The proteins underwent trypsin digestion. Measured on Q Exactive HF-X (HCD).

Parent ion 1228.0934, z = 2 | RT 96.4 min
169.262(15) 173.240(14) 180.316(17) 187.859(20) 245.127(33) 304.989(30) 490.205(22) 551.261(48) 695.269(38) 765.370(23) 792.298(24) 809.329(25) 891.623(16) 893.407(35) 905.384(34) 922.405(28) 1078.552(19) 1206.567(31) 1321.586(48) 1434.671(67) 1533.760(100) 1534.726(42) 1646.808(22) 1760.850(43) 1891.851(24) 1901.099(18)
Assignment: GFDPFMNIVLDEAIENVSTSEK
Estimated confidence: highly likely, 90%
Alternative assignments: none
PTMs: none; Explained intensity: 71%; Backbone bonds with an ion: 8 of 21; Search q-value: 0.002; Neutral mass: 2454.172 Da; Residues whose order the peaks leave open: G1-M6, E12-I14, E15-V17, S18-K22
Peaks accounted for: 1533.760 [y14], 1434.671 [y13], 551.261 [y5], 1321.586 [y12], 1760.850 [y16], 695.269 [b6], 893.407 [y8], 905.384 [b8-NH3], 245.127 [PF internal], 1206.567 [y11], 922.405 [b8], 809.329 [b7], 792.298 [b7-NH3], 1646.808 [y15], 490.205 [PFMN internal]